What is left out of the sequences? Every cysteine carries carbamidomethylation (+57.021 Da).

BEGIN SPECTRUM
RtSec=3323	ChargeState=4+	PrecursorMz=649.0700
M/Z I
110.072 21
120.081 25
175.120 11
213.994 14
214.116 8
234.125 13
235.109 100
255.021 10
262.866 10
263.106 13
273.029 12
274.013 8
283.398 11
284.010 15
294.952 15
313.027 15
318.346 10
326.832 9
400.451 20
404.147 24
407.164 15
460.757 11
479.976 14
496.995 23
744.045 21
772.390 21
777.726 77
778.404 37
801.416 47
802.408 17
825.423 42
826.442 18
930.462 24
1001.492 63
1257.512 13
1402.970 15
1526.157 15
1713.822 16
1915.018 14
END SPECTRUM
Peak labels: y(1) +R (175.120), y(7) (801.416), y(8) +E (930.462), y(9) +A (1001.492), y(15)²⁺ (825.423), y(21)³⁺ (744.045), y(22)³⁺ +T (777.726), b(2) +N(+0.98)F (263.106), b(8)-H2O²⁺ (407.164), a(2) (235.109), imm(H) (110.072), imm(F) (120.081)
Call: N(+0.98)FTSAGDHIIIDGLHAESPDDLVR - probable, 90%
Cleavages seen: 7 of 23; From protein: Mitochondrial intermediate peptidase (MIPEP, Q99797); Protein positions: 241-264; Neutral mass: 2592.251 Da; Order not shown by the fragments: N1-F2, S4-I9, I10-H15, S18-V23

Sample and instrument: The biological source of the sample is Homo sapiens. Digestion enzyme: trypsin. The fragmentation method was HCD.